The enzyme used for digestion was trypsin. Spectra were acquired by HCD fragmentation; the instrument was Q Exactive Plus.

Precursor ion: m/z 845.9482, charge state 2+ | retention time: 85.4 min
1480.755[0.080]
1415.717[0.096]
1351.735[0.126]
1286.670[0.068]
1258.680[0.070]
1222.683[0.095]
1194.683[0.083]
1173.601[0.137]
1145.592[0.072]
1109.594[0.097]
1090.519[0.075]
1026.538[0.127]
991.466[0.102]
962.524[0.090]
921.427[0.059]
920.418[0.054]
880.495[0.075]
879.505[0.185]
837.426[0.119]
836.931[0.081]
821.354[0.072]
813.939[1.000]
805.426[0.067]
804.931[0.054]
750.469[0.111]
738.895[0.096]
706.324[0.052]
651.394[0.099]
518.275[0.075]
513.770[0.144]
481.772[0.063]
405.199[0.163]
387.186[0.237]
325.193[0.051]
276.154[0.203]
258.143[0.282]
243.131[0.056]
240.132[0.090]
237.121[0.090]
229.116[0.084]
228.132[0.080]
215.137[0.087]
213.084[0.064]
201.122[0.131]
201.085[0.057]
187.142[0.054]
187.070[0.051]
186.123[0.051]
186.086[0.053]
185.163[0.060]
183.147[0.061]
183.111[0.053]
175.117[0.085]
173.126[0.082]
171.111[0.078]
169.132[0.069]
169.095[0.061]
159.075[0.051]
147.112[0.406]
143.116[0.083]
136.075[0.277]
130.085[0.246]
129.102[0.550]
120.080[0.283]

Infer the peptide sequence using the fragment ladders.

The precursor appears at m/z 845.9482 with charge 2+; its neutral mass is 1689.882 Da.

y series, read from the C-terminus, beginning at water plus a proton (19.018):
y1 147.112: +128.094 = K
y2 276.154: +129.042 = E
y3 405.199: +129.045 = E
y4 518.275: +113.076 = L/I
What is left from the last y ion to MH+: 1172.61 = residues left unassigned

b ions: N-terminus first, starting mass one proton (1.007):
b2 169.095: +168.088 = a gap that could be A + P
b3 325.193: +156.098 = R
b? 651.394: +326.201 = residues left unassigned
b? 750.469: +99.075 = V
b? 879.505: +129.036 = E
b? 1026.538: +147.033 = M(+15.99)
b? 1173.601: +147.063 = F
b? 1286.670: +113.069 = L/I
b? 1415.717: +129.047 = E
The gap from the last b ion to the whole peptide (MH+, less water) is 257.16, which corresponds to a gap that could be R + T

These steps get as far as [168.088 Da]R[326.201 Da]VEM[+15.9949]FLEEK, leaving the gaps open. Leu and Ile weigh the same, so both are written L.

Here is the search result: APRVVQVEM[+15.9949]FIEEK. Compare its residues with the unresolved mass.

168.088 = AP (calculated 168.090)
326.201 = VVQ (calculated 326.195)
Calculated mass 1689.876 Da; observed 1689.882 Da.

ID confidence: 99%
Marked peaks: 120.080 imm F, 129.102 y1-H2O+, 130.085 y1-NH3+, 147.112 y1+, 169.095 b2+, 258.143 y2-H2O+, 276.154 y2+, 325.193 b3+, 387.186 y3-H2O+, 405.199 y3+, 513.770 b9++, 518.275 y4+, 651.394 b6+, 750.469 b7+, 813.939 precursor-CH4SO++, 836.931 precursor-H2O++, 837.426 precursor-NH3++, 879.505 b8+, 1026.538 b9+, 1173.601 b10+, 1222.683 b11-CH4SO+, 1286.670 b11+, 1351.735 b12-CH4SO+, 1415.717 b12+